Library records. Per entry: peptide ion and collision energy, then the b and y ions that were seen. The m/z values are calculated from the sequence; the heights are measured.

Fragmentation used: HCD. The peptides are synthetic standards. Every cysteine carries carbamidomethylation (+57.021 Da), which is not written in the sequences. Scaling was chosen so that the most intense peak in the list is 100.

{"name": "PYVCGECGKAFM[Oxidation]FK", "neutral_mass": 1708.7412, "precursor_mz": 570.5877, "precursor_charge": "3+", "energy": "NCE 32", "mass_to_charge": [675.786,261.123,725.320,806.852,659.322,595.770,294.181,147.113,1190.533,360.192,844.439,502.738,588.285,1004.469,441.217,635.273,1350.564,706.286,520.222,561.739,787.417,567.260,577.244,1133.512,422.723], "I": [100,81,65,33,27,22,21,19,17,15,15,14,14,13,11,11,8,7,6,5,5,3,3,3,2], "label": ["y11^2","b2","y12^2","y13^2","y5","y10^2","y2","y1","y10","b3","y7","y8^2","y4","y8","y3","b11^2","y11","b6","b4","b10^2","y6","y9^2","b5","y9","y7^2"]}

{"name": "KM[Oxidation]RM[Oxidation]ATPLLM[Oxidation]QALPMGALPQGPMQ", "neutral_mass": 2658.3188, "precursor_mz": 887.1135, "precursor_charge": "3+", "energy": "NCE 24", "mass_to_charge": [1002.019,657.302,767.401,1143.085,1114.575,432.191,147.076,375.170,1257.132,945.477,1126.538,710.859,881.448,770.387,1050.545,278.117,1239.622,376.183,481.252,537.794,560.250,611.311,675.341,909.958,961.496,1074.580,1533.795], "I": [100,63,34,32,27,26,22,21,20,19,17,10,9,8,6,3,3,2,2,2,2,2,2,2,2,2,2], "label": ["b18^2","y6","b13^2","b21^2","b20^2","y4","y1","y3","b23^2","b17^2","y11","b12^2","b15^2","y7","b19^2","y2","y12","b6^2","b8^2","b9^2","y5","b10^2","b11^2","b16^2","b8","b9","b13"]}

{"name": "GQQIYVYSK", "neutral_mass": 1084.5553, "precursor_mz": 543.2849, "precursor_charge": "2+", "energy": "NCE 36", "mass_to_charge": [397.208,186.087,659.340,234.145,496.277,147.113,772.424,314.146,900.483,330.174,427.230], "I": [100,75,63,62,39,28,28,22,17,3,2], "label": ["y3","b2","y5","y2","y4","y1","y6","b3","y7","y5^2","b4"]}

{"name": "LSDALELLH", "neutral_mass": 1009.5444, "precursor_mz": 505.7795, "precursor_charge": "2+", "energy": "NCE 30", "mass_to_charge": [156.077,201.123,897.468,810.436,269.161,511.287,624.372,695.409,316.150,382.245,387.187,629.314,742.398,500.271,312.689], "I": [100,99,99,93,63,63,58,43,42,40,31,26,12,7,2], "label": ["y1","b2","y8","y7","y2","y4","y5","y6","b3","y3","b4","b6","b7","b5","y5^2"]}

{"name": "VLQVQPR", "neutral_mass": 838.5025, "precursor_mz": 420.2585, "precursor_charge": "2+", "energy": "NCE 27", "mass_to_charge": [627.357,499.299,213.160,272.172,740.441,400.230,341.218,370.724,314.182,175.119], "I": [100,44,20,17,14,12,9,8,5,2], "label": ["y5","y4","b2","y2","y6","y3","b3","y6^2","y5^2","y1"]}

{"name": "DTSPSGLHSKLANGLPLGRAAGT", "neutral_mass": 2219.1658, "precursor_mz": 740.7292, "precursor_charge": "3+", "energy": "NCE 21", "mass_to_charge": [739.884,742.421,371.714,959.037,781.942,597.809,683.341,912.526,654.831,1002.553,532.284,562.291,217.082,428.256,658.304,713.412,788.410,844.952,1026.569,120.066,304.114,669.896,838.484,855.505], "I": [100,92,23,12,7,6,5,5,4,4,3,3,2,2,2,2,2,2,2,1,1,1,1,1], "label": ["b15^2","y8","y8^2","y20^2","y16^2","b12^2","b14^2","y10","b13^2","y21^2","y6","b11^2","b2","y9^2","b7","y15^2","b16^2","b17^2","y11","y1","b3","y14^2","y17^2","y9"]}

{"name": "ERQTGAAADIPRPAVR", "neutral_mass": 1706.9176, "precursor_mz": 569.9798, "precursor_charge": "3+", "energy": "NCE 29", "mass_to_charge": [404.761,900.417,767.410,175.119,711.894,597.341,647.865,348.219,286.151,442.277,533.312,450.712,462.275,568.830,633.831,643.316,714.353,1013.501,717.876], "I": [100,41,11,10,9,7,5,4,3,3,3,2,2,2,2,2,2,2,1], "label": ["y7^2","b9","b15^2","y1","y14^2","y12^2","y13^2","y6^2","b2","y4","y10^2","b9^2","y8^2","y11^2","b12^2","b6","b7","b10","b14^2"]}

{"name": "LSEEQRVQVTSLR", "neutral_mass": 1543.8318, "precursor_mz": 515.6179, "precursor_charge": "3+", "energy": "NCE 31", "mass_to_charge": [716.381,672.865,608.344,543.823,201.123,175.119,575.351,476.283,479.793,375.235,485.751,703.410,288.203,743.368,802.478], "I": [100,57,22,19,10,8,6,5,4,2,2,2,1,1,1], "label": ["y12^2","y11^2","y10^2","y9^2","b2","y1","y5","y4","y8^2","y3","b8^2","y6","y2","b6","y7"]}

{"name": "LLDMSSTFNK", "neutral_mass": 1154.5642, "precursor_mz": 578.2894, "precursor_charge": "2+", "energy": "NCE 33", "mass_to_charge": [929.403,227.175,147.113,261.156,895.423,748.355,521.747,683.336,647.307,342.202,814.376,408.224,596.304,465.205,509.272,473.243,560.275,1009.466], "I": [100,64,53,43,41,40,31,31,28,26,25,22,21,18,14,12,10,9], "label": ["y8","b2","y1","y2","b8","b7","y9^2","y6","b6","b3","y7","y3","y5","y8^2","y4","b4","b5","b9"]}